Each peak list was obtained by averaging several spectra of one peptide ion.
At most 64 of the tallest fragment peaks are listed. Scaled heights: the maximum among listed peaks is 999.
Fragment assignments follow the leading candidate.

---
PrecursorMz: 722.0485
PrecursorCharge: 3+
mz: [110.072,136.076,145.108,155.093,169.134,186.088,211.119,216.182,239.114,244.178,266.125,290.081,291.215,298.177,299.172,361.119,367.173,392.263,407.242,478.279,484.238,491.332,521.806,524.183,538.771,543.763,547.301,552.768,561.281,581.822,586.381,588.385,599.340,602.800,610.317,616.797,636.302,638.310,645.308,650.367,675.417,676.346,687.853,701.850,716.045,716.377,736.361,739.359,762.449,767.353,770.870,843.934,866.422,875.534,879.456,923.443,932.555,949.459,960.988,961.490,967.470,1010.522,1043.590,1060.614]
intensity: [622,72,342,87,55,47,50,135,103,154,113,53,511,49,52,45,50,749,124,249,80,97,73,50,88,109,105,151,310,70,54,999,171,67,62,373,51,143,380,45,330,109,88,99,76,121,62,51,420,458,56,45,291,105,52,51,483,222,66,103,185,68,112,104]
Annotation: y1 +K[iTRAQ4plex] = 291.215, y2 +T = 392.263, y3 +V = 491.332, y4 +P = 588.385, y5 +S = 675.417, y6 +S = 762.449, y7 +L = 875.534, y8 +G = 932.555, y9 +Q = 1060.614, y10 2+ +H = 599.340, y14 2+ = 843.934, y15 2+ +A = 879.456, y16 2+ +Y = 960.988, b1 +[iTRAQ4plex]-V = 244.178, b2 +Y = 407.242, b3 +A = 478.279, b4 +C[Carbamidomethyl] = 638.310, b5 +E = 767.353, b6 +V = 866.422, b7 +T = 967.470, b8 2+ +H = 552.768, b9 2+ +Q = 616.797, b10 2+ +G = 645.308, b11 2+ +L = 701.850, y9-NH3 = 1043.590, y9-H2O 2+ = 521.806, b7-H2O = 949.459, b8-H2O 2+ = 543.763, b10-H2O 2+ = 636.302, b12-H2O 2+ = 736.361, a1 = 216.182, a4 = 610.317, a5 = 739.359, precursor-H2O 3+ = 716.045, precursor-NH3 3+ = 716.377, internal QG = 186.088, internal TH-CO = 211.119, internal TH = 239.114, internal HQ = 266.125, internal C[Carbamidomethyl]E = 290.081, internal PVT = 298.177, internal QGL = 299.172, internal AC[Carbamidomethyl]E = 361.119, internal THQ = 367.173, internal YAC[Carbamidomethyl]E = 524.183, imm. H = 110.072, imm. Y = 136.076, cleaved tag = 145.108, y16 2+ iso1 = 961.490
Interpretation: [iTRAQ4plex]-VYAC[Carbamidomethyl]EVTHQGLSSPVTK[iTRAQ4plex] (99%)
Calculated mass: 2163.1238 Da
Bond coverage: 16 of 16
Order not shown by the fragments: none

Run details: Sample from Plasmodium falciparum. Fragmentation mode: HCD.